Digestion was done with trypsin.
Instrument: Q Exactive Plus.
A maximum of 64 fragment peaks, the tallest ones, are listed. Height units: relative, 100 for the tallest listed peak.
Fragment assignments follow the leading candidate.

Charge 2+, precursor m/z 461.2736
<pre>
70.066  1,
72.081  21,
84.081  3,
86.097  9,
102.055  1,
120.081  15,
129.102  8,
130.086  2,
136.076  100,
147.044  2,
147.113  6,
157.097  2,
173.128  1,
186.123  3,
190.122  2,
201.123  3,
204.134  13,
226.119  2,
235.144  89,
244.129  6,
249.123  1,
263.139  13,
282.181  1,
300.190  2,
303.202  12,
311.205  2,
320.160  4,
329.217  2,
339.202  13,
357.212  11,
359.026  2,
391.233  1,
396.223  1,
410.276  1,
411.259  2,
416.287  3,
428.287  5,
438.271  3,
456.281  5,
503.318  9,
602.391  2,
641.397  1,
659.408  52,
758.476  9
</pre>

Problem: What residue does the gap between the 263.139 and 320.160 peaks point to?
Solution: Taking the difference yields 57.021, in agreement with glycine (G), residue mass 57.021.

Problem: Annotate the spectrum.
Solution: y1 +K 147.113 | y2 +G 204.134 | y3 +V 303.202 | y4 +L 416.287 | y5 +S 503.318 | y6 +V 602.391 | y7 +G 659.408 | y8 +V 758.476 | b2 +YV 263.139 | b3 +G 320.160 | y1-18 129.102 | y1-17 130.086 | y2-18 186.123 | y7-18 641.397 | a2 235.144 | VG internal 157.097 | SL-28 internal 173.128 | SL internal 201.123 | GVS-18 internal 226.119 | GVS internal 244.129 | VSL-18 internal 282.181 | VSL internal 300.190 | GVSL internal 357.212 | imm(V) 72.081 | imm(K-17) 84.081 | imm(L/I) 86.097 | imm(Y) 136.076

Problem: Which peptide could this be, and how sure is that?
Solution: YVGVSLVGK
Estimated confidence: secure, 99%